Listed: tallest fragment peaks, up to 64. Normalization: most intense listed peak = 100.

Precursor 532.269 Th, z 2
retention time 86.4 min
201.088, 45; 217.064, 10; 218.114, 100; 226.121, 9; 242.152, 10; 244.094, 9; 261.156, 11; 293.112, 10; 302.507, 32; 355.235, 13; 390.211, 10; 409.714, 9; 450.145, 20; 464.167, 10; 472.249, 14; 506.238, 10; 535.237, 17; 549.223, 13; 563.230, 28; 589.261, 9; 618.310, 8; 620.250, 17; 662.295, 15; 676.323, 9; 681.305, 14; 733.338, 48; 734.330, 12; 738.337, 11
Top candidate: LAC[+119.0041]GVIGIAQ
Reliability: 85%
Formula: C44H78N12O14S2; Share of listed intensity explained: 54%; Protein match: Superoxide dismutase [Cu-Zn] (SOD1, P00441); Protein positions: 145-154; Order taken from the database: L1-G4, A9-Q10
Peak labels: 201.088 is y2-NH3, 218.114 is y2, 242.152 is internal GIA, 355.235 is internal IGIA, 464.167 is b4, 535.237 is a5, 563.230 is b5, 676.323 is b6, 733.338 is b7

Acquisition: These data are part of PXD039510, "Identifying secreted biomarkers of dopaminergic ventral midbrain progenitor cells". The analysed material came from Homo sapiens. Experimental condition: method: label-free LC-MS/MS, Q Exactive HF-X. Digestion enzyme: trypsin. Fragmentation by HCD.